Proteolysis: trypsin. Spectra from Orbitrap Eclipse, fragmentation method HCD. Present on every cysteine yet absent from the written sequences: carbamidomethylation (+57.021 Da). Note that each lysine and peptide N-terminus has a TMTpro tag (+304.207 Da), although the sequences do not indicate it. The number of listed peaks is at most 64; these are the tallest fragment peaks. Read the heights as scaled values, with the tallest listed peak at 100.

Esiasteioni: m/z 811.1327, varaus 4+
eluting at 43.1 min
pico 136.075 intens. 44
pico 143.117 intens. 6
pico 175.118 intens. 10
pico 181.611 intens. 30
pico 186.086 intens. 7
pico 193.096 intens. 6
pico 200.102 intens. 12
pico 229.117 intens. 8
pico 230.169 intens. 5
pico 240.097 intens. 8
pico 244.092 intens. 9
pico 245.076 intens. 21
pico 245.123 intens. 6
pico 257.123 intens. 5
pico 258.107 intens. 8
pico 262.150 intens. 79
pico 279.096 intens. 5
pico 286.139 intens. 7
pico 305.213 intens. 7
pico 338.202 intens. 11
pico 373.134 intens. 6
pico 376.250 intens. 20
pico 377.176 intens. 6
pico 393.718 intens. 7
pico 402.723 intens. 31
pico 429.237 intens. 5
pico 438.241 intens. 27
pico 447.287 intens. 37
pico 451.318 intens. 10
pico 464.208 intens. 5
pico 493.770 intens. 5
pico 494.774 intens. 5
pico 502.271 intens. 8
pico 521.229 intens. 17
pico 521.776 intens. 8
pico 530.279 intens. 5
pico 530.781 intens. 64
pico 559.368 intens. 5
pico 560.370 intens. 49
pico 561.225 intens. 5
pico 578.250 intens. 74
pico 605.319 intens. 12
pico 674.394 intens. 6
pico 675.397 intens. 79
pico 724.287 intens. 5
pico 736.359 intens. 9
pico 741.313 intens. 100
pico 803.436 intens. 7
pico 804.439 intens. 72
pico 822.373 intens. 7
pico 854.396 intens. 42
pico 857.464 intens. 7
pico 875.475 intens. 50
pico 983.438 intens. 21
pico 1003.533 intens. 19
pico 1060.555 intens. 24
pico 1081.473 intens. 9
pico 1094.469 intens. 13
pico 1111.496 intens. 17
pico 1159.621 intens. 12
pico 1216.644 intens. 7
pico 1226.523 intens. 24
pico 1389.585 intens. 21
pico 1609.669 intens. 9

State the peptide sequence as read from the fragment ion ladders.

The precursor m/z of 811.1327 at charge 4+ translates to a neutral mass of 3240.502 Da.

y ions: C-terminus first, starting mass water plus a proton (19.018):
y1 175.118: +156.100 = R
y2 262.150: +87.032 = S
y3 377.176: +115.026 = D
y4 464.208: +87.032 = S
y5 521.229: +57.021 = G
y6 578.250: +57.021 = G
y7 741.313: +163.063 = Y
y8 854.396: +113.083 = L/I
y9 983.438: +129.042 = E
y10 1111.496: +128.058 = Q
y11 1226.523: +115.027 = D
y12 1389.585: +163.062 = Y
y14 1609.669: +220.084 = possibly G + Y (order not shown)
MH+ minus the last y ion: 1631.84 = an open gap

Stepping through the b ions from the N-terminus, beginning from a proton (1.007):
b1 376.250: +375.243 = A with the terminal +304.21
b2 447.287: +71.037 = A
b3 560.370: +113.083 = L/I
b4 675.397: +115.027 = D
b5 804.439: +129.042 = E
b6 875.475: +71.036 = A
b7 1003.533: +128.058 = Q
b8 1060.555: +57.022 = G
b9 1159.621: +99.066 = V
b10 1216.644: +57.023 = G

Given the precursor mass, the b ion at 1216.644 and the y ion at 1609.669 break bonds that are 416.20 apart: an open gap

The steps fix AALDEAQGVG<gap 416.20><gap 220.084>YDQELYGGSDSR, where a mass stands for residues that they leave open. L is written for L/I.

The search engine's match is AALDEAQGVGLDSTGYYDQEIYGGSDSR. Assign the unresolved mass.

- LDST: calculated 416.191, observed 416.20
- GY: calculated 220.085, observed 220.084
Calculated mass 3240.502 Da; observed 3240.502 Da.

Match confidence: high, 99%
Assignments: 175.118 is y1; 262.150 is y2; 377.176 is y3; 464.208 is y4; 521.229 is y5; 578.250 is y6; 741.313 is y7; 854.396 is y8; 983.438 is y9; 1111.496 is y10; 1226.523 is y11; 1389.585 is y12; 1609.669 is y14; 376.250 is b1; 447.287 is b2; 560.370 is b3; 675.397 is b4; 804.439 is b5; 875.475 is b6; 1003.533 is b7; 1060.555 is b8; 1159.621 is b9; 1216.644 is b10; 245.123 is y2-17; 561.225 is y6-17; 724.287 is y7-17; 1094.469 is y10-17; 857.464 is b6-18; 186.086 is int(QG); 200.102 is int(AQ); 229.117 is int(LD); 240.097 is int(QE-18); 244.092 is int(DQ); 245.076 is int(DE); 257.123 is int(AQG); 258.107 is int(QE); 279.096 is int(YD); 286.139 is int(GLD); 373.134 is int(DQE); 136.075 is imm(Y); 305.213 is intact tag